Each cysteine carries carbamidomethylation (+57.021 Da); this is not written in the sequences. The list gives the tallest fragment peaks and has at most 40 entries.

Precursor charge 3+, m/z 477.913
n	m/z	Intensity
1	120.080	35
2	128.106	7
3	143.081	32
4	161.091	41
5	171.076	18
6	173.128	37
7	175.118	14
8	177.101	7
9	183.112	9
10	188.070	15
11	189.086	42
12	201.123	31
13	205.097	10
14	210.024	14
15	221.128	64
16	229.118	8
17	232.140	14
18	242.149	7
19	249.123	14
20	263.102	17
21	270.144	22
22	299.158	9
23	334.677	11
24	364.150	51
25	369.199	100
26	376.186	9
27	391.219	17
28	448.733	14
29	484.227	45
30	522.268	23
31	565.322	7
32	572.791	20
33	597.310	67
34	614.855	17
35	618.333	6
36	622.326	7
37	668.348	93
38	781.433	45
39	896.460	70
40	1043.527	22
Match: STVTFDLALDHGR
Match probability: 99%
Alternatives: none close
PTMs: none
Chemical formula: C62H98N18O21
Monoisotopic mass: 1430.7154 Da
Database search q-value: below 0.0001
Protein: Integrin alpha-X (Itgax, Q9QXH4)
Residues: 672-684
Protein's organism: Mus musculus
Observed mass: 1430.717 Da
Residues the ladder does not order: S1-T2
Annotated peaks: imm(F) at 120.080, a2 at 161.091, b2-H2O at 171.076, int TV-CO at 173.128, y1 at 175.118, int TV-H2O at 183.112, b2 at 189.086, int TV at 201.123, int TF-CO at 221.128, int DL at 229.118, y2 at 232.140, int TF at 249.123, int FD at 263.102, b3-H2O at 270.144, y5++ at 299.158, y6++ at 334.677, int TFD at 364.150, y3 at 369.199, int FDL at 376.186, y7++ at 391.219, y8++ at 448.733, y4 at 484.227, y9++ at 522.268, y10++ at 572.791, y5 at 597.310, y11++ at 622.326, y6 at 668.348, y7 at 781.433, y8 at 896.460, y9 at 1043.527

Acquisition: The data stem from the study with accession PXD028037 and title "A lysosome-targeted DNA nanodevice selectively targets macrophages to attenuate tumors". The biological material was derived from Mus musculus. Protease for the digest: trypsin. Acquisition details: instrument Orbitrap Fusion Lumos, fragmentation HCD.